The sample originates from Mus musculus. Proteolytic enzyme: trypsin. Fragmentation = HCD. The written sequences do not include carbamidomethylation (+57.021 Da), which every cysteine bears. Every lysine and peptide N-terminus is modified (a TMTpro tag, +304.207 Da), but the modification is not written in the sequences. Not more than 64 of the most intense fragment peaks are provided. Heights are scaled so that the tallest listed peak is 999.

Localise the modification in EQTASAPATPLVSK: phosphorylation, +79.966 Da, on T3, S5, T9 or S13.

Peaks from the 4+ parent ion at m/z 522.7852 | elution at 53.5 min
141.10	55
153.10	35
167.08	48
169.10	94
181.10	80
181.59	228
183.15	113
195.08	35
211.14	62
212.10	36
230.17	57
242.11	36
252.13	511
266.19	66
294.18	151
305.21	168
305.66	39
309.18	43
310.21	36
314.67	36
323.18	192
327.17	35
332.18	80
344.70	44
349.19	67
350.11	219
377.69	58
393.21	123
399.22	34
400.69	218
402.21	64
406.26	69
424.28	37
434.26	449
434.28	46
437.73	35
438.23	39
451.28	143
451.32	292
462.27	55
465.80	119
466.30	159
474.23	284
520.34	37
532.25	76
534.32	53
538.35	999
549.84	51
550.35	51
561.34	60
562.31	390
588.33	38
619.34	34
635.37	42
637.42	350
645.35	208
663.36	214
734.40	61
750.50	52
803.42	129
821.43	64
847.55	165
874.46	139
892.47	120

ion(s): b5 at 821.43 and b6 at 892.47 | fits: T9 | does not fit: S5. With the modification on T9 there is a fit to y2 at 538.35, y3 at 637.42 and y5 at 847.55; with it on S13 there is not. A modification at T9 accounts for b3 at 663.36, b5 at 821.43 and b6 at 892.47, whereas one at T3 does not. The answer is T9, corresponding to EQTASAPAT[+79.9663]PLVSK.

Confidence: 98%
Fragment annotation: {"y1": 451.32, "y2": 538.35, "y3": 637.42, "y4": 750.50, "y5": 847.55, "y5++": 424.28, "b1": 434.26, "b2": 562.31, "b3": 663.36, "b4": 734.40, "b5": 821.43, "b6": 892.47, "y2-H2O": 520.34, "y6-H3PO4++": 465.80, "y8-H3PO4++": 549.84, "b3-H2O": 645.35, "b5-H2O": 803.42, "b6-H2O": 874.46, "a1": 406.26, "a2": 534.32, "a3": 635.37, "AP-CO internal": 141.10, "AP internal": 169.10, "PL-CO internal": 183.15, "PL internal": 211.14, "PLV internal": 310.21, "ASAP internal": 327.17, "PAT[+79.9663] internal": 350.11, "whole tag": 305.21, "y8-H3PO4++ isotope": 550.35}